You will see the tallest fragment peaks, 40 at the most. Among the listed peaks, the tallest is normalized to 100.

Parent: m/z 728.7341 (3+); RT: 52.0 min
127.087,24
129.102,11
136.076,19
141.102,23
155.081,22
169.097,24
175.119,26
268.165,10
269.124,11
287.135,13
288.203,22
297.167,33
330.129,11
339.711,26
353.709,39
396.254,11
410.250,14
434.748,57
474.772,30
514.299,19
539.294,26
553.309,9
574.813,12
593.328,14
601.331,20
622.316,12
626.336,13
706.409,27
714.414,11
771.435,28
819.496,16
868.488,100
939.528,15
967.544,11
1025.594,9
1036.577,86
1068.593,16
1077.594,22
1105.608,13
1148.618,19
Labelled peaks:
175.12	y1 +R
288.20	y2 +L
514.30	y4 +PE
601.33	y5 +S
714.41	y6 +L
771.44	y7 +G
868.49	y8 +P
434.75	y8(2+)
939.53	y9 +A
1036.58	y10 +P
593.33	b4
297.17	b4(2+)
706.41	b5 +I
353.71	b5(2+)
819.50	b6 +I
410.25	b6(2+)
474.77	b7(2+) +E
539.29	b8(2+) +E
1148.62	b9 +A
574.81	b9(2+)
127.09	PG-CO internal
141.10	AP-CO internal
155.08	PG internal
169.10	AP internal
268.17	PGL internal
330.13	EEA internal
Sequence: RHQK[Carbamyl]IIEEAPAPGLSPELR
Chance of being right: 0.75
Lower-ranked matches: [Carbamyl]-RHQKIIEEAPAPGLSPELR, 0.15
These differ only in where the modification sits.
Source protein: 3-methylcrotonyl CoA carboxylase (PTSG_07327, F2UJ36) | Residues: 191-209 | Protein's organism: Salpingoeca rosetta | Precursor neutral mass: 2183.180 Da

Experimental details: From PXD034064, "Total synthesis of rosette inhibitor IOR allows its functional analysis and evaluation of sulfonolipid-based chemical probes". Proteins were cut into peptides with trypsin.